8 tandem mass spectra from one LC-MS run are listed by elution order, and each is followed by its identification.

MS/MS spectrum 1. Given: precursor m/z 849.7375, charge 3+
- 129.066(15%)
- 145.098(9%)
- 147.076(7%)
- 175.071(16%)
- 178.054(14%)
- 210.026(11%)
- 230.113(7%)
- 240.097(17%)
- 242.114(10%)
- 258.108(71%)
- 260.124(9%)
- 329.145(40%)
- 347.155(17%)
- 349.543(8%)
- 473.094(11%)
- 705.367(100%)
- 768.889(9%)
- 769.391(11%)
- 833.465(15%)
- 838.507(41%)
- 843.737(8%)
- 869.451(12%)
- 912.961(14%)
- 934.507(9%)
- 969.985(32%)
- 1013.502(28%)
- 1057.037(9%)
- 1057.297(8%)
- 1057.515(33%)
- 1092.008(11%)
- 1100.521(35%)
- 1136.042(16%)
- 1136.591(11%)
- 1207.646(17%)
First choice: SSTASSSDSSLNNTATTTKPTQFGR selected as M+1 (90%)
What each peak is:
147.076 → a2
175.071 → b2
230.113 → internal-TQ
242.114 → internal-STA-H2O
258.108 → b3-H2O
260.124 → internal-STA
329.145 → b4-H2O
347.155 → b4
705.367 → y6
768.889 → y14++
769.391 → y14++ isotope
833.465 → y7
843.737 → p-NH3+++
934.507 → y8
969.985 → y18++
1013.502 → y19++
1092.008 → y21-NH3++
1100.521 → y21++
1136.042 → y22++
1136.591 → y10
1207.646 → y11

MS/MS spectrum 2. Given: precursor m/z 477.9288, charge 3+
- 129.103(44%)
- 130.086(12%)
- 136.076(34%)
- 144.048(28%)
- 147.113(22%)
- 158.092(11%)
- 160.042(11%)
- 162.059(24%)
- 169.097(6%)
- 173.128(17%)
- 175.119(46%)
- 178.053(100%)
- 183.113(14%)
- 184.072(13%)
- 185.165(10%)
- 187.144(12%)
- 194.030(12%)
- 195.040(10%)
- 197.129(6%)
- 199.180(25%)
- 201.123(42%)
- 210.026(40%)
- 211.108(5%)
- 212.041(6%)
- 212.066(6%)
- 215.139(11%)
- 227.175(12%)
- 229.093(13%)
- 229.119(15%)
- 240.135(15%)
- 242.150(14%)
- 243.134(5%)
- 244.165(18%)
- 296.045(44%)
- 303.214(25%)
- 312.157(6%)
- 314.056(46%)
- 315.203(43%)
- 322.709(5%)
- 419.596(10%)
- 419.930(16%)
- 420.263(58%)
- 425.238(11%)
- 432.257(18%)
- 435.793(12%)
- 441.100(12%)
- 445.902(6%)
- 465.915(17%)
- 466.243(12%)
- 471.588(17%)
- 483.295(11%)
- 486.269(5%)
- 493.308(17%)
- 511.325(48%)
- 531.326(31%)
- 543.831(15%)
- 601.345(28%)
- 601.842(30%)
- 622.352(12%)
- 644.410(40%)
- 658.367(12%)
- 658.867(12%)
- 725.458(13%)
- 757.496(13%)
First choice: NNDTDLLIVEKR selected as M+2 (99%)
What each peak is:
158.092 → y1-NH3
175.119 → y1
212.066 → b2-NH3
229.093 → b2
303.214 → y2
322.709 → y5++
432.257 → y3
435.793 → y7++
471.588 → p-NH3+++
493.308 → y8++
531.326 → y4
543.831 → y9++
601.345 → y10++
601.842 → y10++ isotope
644.410 → y5
658.367 → y11++
658.867 → y11++ isotope
757.496 → y6

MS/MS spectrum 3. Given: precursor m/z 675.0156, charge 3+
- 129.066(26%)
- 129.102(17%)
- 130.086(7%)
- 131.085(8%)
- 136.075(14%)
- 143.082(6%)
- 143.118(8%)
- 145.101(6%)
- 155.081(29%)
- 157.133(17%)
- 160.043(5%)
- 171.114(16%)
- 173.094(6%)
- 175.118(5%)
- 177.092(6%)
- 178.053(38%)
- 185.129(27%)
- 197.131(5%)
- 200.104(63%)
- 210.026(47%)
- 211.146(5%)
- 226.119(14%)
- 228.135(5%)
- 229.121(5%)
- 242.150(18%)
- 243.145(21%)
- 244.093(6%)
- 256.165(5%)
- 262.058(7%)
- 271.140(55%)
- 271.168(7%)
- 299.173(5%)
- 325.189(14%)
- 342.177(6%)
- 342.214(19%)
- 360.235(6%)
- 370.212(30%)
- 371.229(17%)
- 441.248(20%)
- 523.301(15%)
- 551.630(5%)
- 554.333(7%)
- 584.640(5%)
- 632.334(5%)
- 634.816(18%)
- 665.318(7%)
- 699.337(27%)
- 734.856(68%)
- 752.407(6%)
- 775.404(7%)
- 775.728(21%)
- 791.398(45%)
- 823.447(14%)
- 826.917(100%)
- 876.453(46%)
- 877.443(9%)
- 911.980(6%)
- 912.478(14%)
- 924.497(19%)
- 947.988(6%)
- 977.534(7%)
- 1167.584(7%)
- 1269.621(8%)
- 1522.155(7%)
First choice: GAAAVALAETNETATQYGRK selected as M+1 (99%)
What each peak is:
129.066 → b2
129.102 → y1-H2O
130.086 → y1-NH3
136.075 → imm. Y
143.082 → internal-AA
143.118 → internal-AV-CO
155.081 → internal-TA-H2O
157.133 → internal-AL-CO
171.114 → internal-AV
173.094 → internal-TA
185.129 → internal-AL
200.104 → b3
242.150 → internal-AAV
243.145 → a4
244.093 → internal-NE
256.165 → internal-ALA
271.140 → b4
342.214 → a5
360.235 → y3
370.212 → b5
441.248 → b6
523.301 → y4
554.333 → b7
634.816 → y11++
699.337 → y12++
734.856 → y13++
752.407 → y6
791.398 → y14++
823.447 → y7
826.917 → y15++
876.453 → y16++
911.980 → y17++
912.478 → y17++ isotope
924.497 → y8
1167.584 → y10

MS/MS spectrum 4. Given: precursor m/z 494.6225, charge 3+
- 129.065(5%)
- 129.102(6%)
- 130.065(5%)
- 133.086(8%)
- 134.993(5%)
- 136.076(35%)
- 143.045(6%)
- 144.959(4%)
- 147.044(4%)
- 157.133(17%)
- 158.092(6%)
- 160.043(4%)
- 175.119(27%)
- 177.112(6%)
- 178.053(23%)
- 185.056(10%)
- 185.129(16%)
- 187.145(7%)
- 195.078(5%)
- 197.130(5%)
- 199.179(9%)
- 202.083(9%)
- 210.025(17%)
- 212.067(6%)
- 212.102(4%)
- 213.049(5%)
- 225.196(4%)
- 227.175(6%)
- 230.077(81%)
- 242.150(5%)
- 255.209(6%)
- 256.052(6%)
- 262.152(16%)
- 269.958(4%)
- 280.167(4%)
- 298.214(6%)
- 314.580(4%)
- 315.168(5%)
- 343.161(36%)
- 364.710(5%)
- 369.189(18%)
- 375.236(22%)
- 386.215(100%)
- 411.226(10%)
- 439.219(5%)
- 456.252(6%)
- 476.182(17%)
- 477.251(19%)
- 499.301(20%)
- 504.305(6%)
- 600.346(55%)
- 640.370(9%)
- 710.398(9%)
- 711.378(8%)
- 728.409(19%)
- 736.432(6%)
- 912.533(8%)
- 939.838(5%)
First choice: DNLLIALQTLPNR selected as M+1 (99%)
What each peak is:
157.133 → internal-IA-CO
158.092 → y1-NH3
175.119 → y1
185.129 → internal-IA
199.179 → internal-LL-CO
202.083 → a2
212.067 → b2-H2O
212.102 → internal-PN
213.049 → b2-NH3
227.175 → internal-LL
230.077 → b2
242.150 → internal-LQ
298.214 → internal-LIA
315.168 → a3
343.161 → b3
364.710 → y6++
369.189 → y3-NH3
386.215 → y3
439.219 → b4-NH3
456.252 → b4
499.301 → y4
504.305 → y9-H2O++
600.346 → y5
640.370 → b6
710.398 → y6-H2O
711.378 → y6-NH3
728.409 → y6
736.432 → b7-NH3
912.533 → y8

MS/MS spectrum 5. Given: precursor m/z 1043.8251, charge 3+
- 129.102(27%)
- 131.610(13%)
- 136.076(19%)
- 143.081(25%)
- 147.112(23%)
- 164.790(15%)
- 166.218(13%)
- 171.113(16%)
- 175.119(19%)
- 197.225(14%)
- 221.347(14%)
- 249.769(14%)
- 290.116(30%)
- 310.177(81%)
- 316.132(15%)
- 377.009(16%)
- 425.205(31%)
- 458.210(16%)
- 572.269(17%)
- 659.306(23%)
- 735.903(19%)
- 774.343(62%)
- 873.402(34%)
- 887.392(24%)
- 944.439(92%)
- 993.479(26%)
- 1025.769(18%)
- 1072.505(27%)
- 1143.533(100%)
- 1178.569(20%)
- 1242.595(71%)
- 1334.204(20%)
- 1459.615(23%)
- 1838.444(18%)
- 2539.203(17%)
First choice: AAM[+15.9949]PAPTAVKESEESEEIVAQAVDSFDYK selected as M+1 (99%)
What each peak is:
129.102 → y1-H2O
136.076 → imm. Y
143.081 → b2
147.112 → y1
171.113 → internal-AV
290.116 → b3
310.177 → y2
316.132 → internal-AM[+15.9949]P
425.205 → y3
458.210 → b5
572.269 → y4
659.306 → y5
774.343 → y6
873.402 → y7
887.392 → b17++
944.439 → y8
993.479 → b19++
1072.505 → y9
1143.533 → y10
1242.595 → y11
2539.203 → b25-H2O

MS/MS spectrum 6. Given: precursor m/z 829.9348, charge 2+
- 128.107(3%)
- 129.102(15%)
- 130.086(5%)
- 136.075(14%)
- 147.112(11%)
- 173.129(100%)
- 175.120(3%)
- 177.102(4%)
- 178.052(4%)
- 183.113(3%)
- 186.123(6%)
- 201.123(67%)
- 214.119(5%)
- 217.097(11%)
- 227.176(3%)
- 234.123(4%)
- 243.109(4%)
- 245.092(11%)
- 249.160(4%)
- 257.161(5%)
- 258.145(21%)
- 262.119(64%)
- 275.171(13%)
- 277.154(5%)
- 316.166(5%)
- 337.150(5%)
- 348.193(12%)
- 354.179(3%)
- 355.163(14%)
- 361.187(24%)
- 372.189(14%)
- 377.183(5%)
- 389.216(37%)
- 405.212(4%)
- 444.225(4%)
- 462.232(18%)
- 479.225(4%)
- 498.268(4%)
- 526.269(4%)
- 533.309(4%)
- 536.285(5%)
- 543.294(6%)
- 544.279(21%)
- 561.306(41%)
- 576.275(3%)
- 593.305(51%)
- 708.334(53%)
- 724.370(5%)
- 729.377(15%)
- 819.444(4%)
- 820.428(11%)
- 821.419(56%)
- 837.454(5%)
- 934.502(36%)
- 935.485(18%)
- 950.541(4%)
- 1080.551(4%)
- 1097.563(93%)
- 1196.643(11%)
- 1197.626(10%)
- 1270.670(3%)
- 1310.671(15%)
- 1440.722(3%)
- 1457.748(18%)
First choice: TVFNVYLLDGFNQK selected as M+1 (99%)
What each peak is:
129.102 → y1-H2O
130.086 → y1-NH3
136.075 → imm. Y
147.112 → y1
173.129 → a2
183.113 → b2-H2O
186.123 → internal-NV-CO
201.123 → b2
214.119 → internal-NV
227.176 → internal-LL
234.123 → internal-FN-CO
243.109 → internal-NQ
249.160 → internal-YL-CO
257.161 → y2-H2O
258.145 → y2-NH3
262.119 → internal-FN
275.171 → y2
277.154 → internal-YL
348.193 → b3
361.187 → internal-VFN
372.189 → y3-NH3
377.183 → internal-NVY
389.216 → y3
444.225 → b4-H2O
462.232 → b4
533.309 → a5
536.285 → y4
543.294 → b5-H2O
544.279 → b5-NH3
561.306 → b5
576.275 → y5-NH3
593.305 → y5
708.334 → y6
724.370 → b6
729.377 → y12++
819.444 → b7-H2O
820.428 → p-H2O++
821.419 → y7
837.454 → b7
934.502 → y8
950.541 → b8
1080.551 → y9-NH3
1097.563 → y9
1196.643 → y10
1310.671 → y11
1440.722 → y12-NH3
1457.748 → y12

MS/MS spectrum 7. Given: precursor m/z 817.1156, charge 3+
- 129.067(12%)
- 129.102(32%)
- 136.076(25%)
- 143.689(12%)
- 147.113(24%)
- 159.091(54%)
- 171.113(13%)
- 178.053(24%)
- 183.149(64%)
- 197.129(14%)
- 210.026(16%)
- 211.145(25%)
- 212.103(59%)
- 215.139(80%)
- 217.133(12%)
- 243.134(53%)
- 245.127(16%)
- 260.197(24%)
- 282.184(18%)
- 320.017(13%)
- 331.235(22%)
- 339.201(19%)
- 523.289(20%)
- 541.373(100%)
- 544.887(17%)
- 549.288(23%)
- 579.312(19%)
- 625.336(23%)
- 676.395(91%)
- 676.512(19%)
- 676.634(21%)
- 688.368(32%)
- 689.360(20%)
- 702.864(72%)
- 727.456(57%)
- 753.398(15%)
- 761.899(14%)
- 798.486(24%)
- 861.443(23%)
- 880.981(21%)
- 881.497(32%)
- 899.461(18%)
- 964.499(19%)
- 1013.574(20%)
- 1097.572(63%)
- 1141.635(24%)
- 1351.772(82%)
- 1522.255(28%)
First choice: EIIGAGFPNPTPIQSQAWPIALK selected as M+1 (99%)
What each peak is:
129.067 → internal-GA
129.102 → y1-H2O
147.113 → y1
159.091 → imm. W
171.113 → internal-IG
183.149 → internal-PI-CO
211.145 → internal-PI
212.103 → internal-PN
215.139 → a2
217.133 → internal-FP-CO
243.134 → b2
245.127 → internal-FP
260.197 → y2
282.184 → internal-PIA
331.235 → y3
339.201 → internal-PIQ
523.289 → b6-H2O
541.373 → y5
676.395 → y12++
688.368 → b7
727.456 → y6
798.486 → y7
880.981 → y16++
899.461 → b9
1013.574 → y9
1097.572 → b11
1141.635 → y10
1351.772 → y12

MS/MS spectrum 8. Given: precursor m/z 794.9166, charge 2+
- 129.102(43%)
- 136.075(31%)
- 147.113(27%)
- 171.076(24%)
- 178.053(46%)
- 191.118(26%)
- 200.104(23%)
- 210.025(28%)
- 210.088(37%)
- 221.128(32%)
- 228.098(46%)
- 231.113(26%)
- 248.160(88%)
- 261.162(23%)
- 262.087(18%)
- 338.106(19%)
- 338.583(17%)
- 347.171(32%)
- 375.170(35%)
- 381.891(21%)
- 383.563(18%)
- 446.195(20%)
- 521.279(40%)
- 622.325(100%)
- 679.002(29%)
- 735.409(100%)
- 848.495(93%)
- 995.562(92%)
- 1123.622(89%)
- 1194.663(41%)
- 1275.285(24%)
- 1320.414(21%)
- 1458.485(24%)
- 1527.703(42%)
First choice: GSTFAQFLLTC[+57.0215]ITK selected as M+2 (99%)
What each peak is:
129.102 → y1-H2O
147.113 → y1
200.104 → internal-AQ
228.098 → b3-H2O
248.160 → y2
261.162 → internal-FL
262.087 → internal-TC[+57.0215]
347.171 → internal-FAQ
375.170 → b4-H2O
521.279 → y4
622.325 → y5
735.409 → y6
848.495 → y7
995.562 → y8
1123.622 → y9
1194.663 → y10

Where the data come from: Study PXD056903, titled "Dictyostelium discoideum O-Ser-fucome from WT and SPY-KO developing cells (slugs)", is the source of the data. Material from Dictyostelium discoideum was analysed. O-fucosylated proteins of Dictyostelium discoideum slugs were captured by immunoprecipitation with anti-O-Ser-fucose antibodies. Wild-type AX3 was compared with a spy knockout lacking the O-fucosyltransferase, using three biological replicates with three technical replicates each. Conditions of this sample: strain: AX3; genotype: wild type; treatment: immunoprecipitation with anti-O-Ser-fucose antibody; extract: anti-FOS immunoprecipitate. Enzymatic digestion was performed using trypsin. The spectra come from Q Exactive Plus, and fragmentation was by HCD.